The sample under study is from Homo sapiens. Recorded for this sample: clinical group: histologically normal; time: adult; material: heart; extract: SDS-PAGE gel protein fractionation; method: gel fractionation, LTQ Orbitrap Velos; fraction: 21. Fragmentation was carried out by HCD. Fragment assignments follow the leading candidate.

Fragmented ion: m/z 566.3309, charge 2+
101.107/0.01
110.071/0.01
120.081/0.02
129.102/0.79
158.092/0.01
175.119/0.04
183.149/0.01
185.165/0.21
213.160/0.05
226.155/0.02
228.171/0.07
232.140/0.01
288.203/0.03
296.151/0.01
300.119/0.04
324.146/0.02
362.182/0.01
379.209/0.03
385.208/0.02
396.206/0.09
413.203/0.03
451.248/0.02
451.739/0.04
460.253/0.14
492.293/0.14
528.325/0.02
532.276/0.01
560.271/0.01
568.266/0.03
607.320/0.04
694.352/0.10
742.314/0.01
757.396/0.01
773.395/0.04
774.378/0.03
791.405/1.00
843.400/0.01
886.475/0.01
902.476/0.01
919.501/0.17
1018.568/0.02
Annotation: 101.11 [K immonium]; 120.08 [F immonium]; 158.09 [y1-NH3]; 175.12 [y1]; 185.17 [a2]; 213.16 [b2]; 226.16 [internal-KP]; 228.17 [internal-VK]; 232.14 [y2]; 300.12 [internal-PSD]; 362.18 [y3-NH3]; 379.21 [y3]; 396.21 [y7++]; 413.20 [internal-PSDI]; 451.25 [y8-H2O++]; 451.74 [y8-NH3++]; 460.25 [y8++]; 492.29 [y4]; 560.27 [internal-PSDIF]; 607.32 [y5]; 694.35 [y6]; 773.40 [y7-H2O]; 774.38 [y7-NH3]; 791.41 [y7]; 902.48 [y8-NH3]; 919.50 [y8]; 1018.57 [y9]
Top candidate: IVKPSDIFGR
Est. probability: 0.99
PTMs: none
Formula: C52H86N14O14
Calculated mass: 1130.6448 Da
Mass error: +2.2 ppm
Explained intensity: 71%
Cleavages seen: 9 of 9
Protein match: NADH dehydrogenase [ubiquinone] 1 alpha subcomplex subunit 9, mitochondrial (NDUFA9, Q16795)
Taxon: Homo sapiens
Observed mass: 1130.647 Da